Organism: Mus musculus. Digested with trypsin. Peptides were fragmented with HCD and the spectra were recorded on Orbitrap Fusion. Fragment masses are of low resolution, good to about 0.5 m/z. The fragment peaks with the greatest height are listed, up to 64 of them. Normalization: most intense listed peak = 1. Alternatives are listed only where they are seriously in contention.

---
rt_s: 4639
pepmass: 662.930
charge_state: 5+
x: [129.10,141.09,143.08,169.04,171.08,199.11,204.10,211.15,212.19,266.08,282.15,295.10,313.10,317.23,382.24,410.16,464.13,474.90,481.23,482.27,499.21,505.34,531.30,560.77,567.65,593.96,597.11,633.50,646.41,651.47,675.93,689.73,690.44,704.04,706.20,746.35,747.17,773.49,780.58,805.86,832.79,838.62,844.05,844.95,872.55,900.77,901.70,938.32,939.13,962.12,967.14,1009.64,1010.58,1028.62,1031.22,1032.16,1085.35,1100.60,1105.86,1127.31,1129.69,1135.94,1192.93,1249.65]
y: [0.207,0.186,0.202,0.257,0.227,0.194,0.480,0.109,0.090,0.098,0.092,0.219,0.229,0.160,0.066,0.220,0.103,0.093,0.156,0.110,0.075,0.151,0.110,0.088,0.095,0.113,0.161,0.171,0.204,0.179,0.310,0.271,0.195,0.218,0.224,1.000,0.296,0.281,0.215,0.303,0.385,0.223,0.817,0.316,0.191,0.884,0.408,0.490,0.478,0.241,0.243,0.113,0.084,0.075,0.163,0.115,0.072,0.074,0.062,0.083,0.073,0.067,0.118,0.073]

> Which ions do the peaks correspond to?
900.77 (y24(3+)); 844.05 (y22(3+)); 938.32 (y16(2+) or y25(3+)); 204.10 (y2); 805.86 (y21(3+)); 773.49 (y7); 967.14 (y17(2+)); 962.12 (y26(3+)); 313.10 (b3-H2O); 410.16 (b4-H2O); 780.58 (y13(2+)); 129.10 (y1-H2O); 199.11 (b2-H2O); 872.55 (y8); 1031.22 (y18(2+)); 597.11 (y15(3+)); 317.23 (y3); 481.23 (b5-H2O); 505.34 (y9(2+)); 1009.64 (y9); 531.30 (y5); 1010.58 (y9 M+1); 499.21 (b5)

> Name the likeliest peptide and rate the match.
ESNPALGIDCLHKGSNDMQYQHVIETLIGK (0.99)

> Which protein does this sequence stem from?
T-complex protein 1 subunit epsilon (Cct5, P80316), residues 484 to 513.

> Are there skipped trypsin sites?
1 missed, following K13.